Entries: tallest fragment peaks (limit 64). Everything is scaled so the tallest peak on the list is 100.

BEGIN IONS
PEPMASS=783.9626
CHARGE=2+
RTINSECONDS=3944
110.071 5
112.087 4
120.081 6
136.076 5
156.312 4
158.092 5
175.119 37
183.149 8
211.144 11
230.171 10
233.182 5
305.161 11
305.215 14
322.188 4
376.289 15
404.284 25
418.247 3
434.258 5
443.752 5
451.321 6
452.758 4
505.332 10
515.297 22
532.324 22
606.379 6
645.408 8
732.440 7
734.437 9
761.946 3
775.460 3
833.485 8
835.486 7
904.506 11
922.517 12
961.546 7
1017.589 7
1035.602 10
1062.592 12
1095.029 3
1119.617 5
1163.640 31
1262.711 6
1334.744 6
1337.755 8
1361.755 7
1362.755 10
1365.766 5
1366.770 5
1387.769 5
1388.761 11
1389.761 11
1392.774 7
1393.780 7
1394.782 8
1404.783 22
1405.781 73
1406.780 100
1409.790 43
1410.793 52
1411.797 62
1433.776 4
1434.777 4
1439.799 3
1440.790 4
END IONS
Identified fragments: 175.12 y1; 322.19 y2; 532.32 y4; 645.41 y5; 732.44 y6; 833.49 y7; 961.55 y8; 1062.59 y9; 1163.64 y10; 404.28 b1; 505.33 b2; 606.38 b3; 734.44 b4; 835.49 b5; 922.52 b6; 1035.60 b7; 158.09 y1-17; 305.16 y2-17; 418.25 y3-17; 515.30 y4-17; 904.51 b6-18; 1017.59 b7-18; 376.29 a1; 112.09 immonium R-17; 120.08 immonium F; 305.22 whole tag
Call: [TMTpro]-VTTQTSLPLFR
Conf.: 99%
Modifications: a TMTpro tag on the N-terminus
Formula: C65[13C]7H120N16[15N]2O20
Mass error: +0.3 ppm
Intensity explained: 36%
Bonds covered: 9 of 10
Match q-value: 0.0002
Protein: Sorting nexin-1 (SNX1, Q13596)
Residues: 167-177
Measured neutral mass: 1565.911 Da

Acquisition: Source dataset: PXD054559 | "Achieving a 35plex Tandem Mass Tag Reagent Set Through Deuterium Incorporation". The specimen is from Homo sapiens. Experimental condition: material: cells. The proteins were cleaved with trypsin. The experiment used HCD for fragmentation.